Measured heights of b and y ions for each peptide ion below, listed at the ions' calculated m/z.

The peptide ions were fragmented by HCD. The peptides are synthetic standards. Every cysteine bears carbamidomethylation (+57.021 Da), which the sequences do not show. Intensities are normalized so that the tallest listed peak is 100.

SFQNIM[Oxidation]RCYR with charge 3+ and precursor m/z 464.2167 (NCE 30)
175.119  12 y1 / 235.108  14 b2 / 327.661  2 y4^2 / 338.182  2 y2 /
401.178  5 y5^2 / 457.720  4 y6^2 / 498.213  2 y3 / 514.742  37 y7^2 /
578.771  100 y8^2 / 652.305  11 y9^2

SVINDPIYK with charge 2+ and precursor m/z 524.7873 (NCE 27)
147.113  8 y1 / 187.108  90 b2 / 260.660  1 y4^2 / 300.192  10 b3 /
310.176  13 y2 / 318.174  1 y5^2 / 375.195  1 y6^2 / 414.235  1 b4 /
431.737  37 y7^2 / 481.271  2 y8^2 / 520.313  42 y4 / 529.262  2 b5 /
626.314  1 b6 / 635.340  16 y5 / 739.398  1 b7 / 749.383  55 y6 /
862.467  100 y7 / 902.462  1 b8 / 961.535  1 y8

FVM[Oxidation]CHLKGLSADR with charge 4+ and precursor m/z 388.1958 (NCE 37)
175.119  100 y1 / 181.095  3 y3^2 / 290.146  16 y2 / 361.183  20 y3 /
373.711  3 y7^2 / 448.215  47 y4 / 498.783  9 y9^2 / 561.299  9 y5 /
578.798  5 y10^2 / 618.321  41 y6 / 652.316  4 y11^2 / 746.416  23 y7 /
859.500  12 y8 / 996.559  3 y9

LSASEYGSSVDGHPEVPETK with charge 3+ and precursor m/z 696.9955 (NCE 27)
147.113  12 y1 / 201.123  42 b2 / 248.160  47 y2 / 272.160  5 b3 /
359.193  11 b4 / 377.203  3 y3 / 400.213  2 y7^2 / 468.743  2 y8^2 /
474.256  85 y4 / 488.235  7 b5 / 497.254  8 y9^2 / 554.767  6 y10^2 /
573.324  10 y5 / 604.301  6 y11^2 / 647.817  20 y12^2 / 651.298  3 b6 /
691.333  37 y13^2 / 708.320  2 b7 / 719.844  96 y14^2 / 799.420  63 y7 /
801.376  100 y15^2 / 856.892  12 b17^2 / 865.897  32 y16^2 / 882.384  3 b9 /
909.413  52 y17^2 / 944.932  45 y18^2 / 988.448  35 y19^2 / 993.500  14 y9 /
1108.527  12 y10 / 1207.595  4 y11 / 1294.627  5 y12 / 1381.659  2 y13 /
1387.612  2 b14

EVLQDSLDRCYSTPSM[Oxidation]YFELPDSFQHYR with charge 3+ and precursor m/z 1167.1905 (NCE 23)
175.119  6 y1 / 229.118  5 b2 / 338.182  7 y2 / 342.202  2 b3 /
419.204  2 y6^2 / 475.241  7 y3 / 525.244  19 y8^2 / 581.786  15 y9^2 /
585.288  4 b5 / 603.300  4 y4 / 646.307  6 y10^2 / 672.320  2 b6 /
719.841  6 y11^2 / 750.368  3 y5 / 801.373  5 y12^2 / 837.400  15 y6 /
874.891  4 y13^2 / 900.431  5 b8 / 949.917  4 b16^2 / 966.933  63 y15^2 /
1017.457  12 y16^2 / 1031.448  10 b17^2 / 1049.480  100 y8 / 1060.973  4 y17^2 /
1104.982  5 b18^2 / 1142.504  3 y18^2 / 1162.564  30 y9 / 1169.504  16 b19^2 /
1226.046  14 b20^2 / 1291.607  18 y10 / 1300.570  7 y20^2 / 1358.084  3 y21^2 /
1379.626  10 b11 / 1438.675  10 y11 / 1458.142  6 y23^2 / 1466.658  8 b12 /
1567.706  40 b13 / 1601.738  3 y12

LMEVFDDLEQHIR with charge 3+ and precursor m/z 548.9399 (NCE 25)
175.119  4 y1 / 213.135  1 y3^2 / 245.132  19 b2 / 277.164  1 y4^2 /
288.203  2 y2 / 341.685  1 y5^2 / 374.174  9 b3 / 398.227  2 y6^2 /
425.262  3 y3 / 455.741  5 y7^2 / 473.243  2 b4 / 513.254  8 y8^2 /
553.320  5 y4 / 586.788  36 y9^2 / 636.323  26 y10^2 / 682.363  4 y5 /
700.844  100 y11^2 / 735.338  1 b6 / 766.364  29 y12^2 / 795.447  2 y6 /
910.474  3 y7 / 1025.501  4 y8 / 1172.569  4 y9